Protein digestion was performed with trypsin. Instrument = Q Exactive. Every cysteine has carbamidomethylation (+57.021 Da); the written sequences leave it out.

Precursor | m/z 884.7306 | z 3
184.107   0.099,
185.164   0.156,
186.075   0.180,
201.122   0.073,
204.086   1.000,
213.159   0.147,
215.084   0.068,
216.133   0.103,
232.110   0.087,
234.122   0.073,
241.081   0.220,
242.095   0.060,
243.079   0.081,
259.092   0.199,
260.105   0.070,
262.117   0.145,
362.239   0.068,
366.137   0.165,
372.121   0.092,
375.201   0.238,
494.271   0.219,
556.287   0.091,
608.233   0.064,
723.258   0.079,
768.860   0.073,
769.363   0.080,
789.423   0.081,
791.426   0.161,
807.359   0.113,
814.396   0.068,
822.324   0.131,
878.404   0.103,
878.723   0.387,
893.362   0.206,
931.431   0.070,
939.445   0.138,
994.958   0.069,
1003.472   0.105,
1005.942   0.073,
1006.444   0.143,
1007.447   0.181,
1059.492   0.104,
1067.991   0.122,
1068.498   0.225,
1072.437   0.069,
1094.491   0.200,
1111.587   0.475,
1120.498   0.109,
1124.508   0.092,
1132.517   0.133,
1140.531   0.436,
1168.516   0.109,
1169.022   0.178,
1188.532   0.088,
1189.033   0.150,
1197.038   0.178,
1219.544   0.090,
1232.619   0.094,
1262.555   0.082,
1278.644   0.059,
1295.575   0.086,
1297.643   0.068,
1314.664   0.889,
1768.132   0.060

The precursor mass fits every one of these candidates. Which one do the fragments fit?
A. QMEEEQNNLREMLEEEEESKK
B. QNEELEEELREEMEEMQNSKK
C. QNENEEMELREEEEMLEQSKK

Choice A, QMEEEQNNLREMLEEEEESKK. Matches among the b and y ions: 11 for A, 3 for B and 2 for C.

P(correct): 0.99
Annotation:
362.239	y3
878.404	y7
1007.447	y8
768.860	y12^2+
939.445	y15^2+
1003.472	y16^2+
1067.991	y17^2+
1132.517	y18^2+
1197.038	y19^2+
1262.555	y20^2+
260.105	b2
994.958	y16-NH3^2+
1188.532	y19-NH3^2+
242.095	b2-H2O
243.079	b2-NH3
372.121	b3-NH3
1072.437	b17-H2O^2+
232.110	a2
878.723	precursor-H2O^3+
769.363	y12^2+ iso1
1068.498	y17^2+ iso1
1189.033	y19-NH3^2+ iso1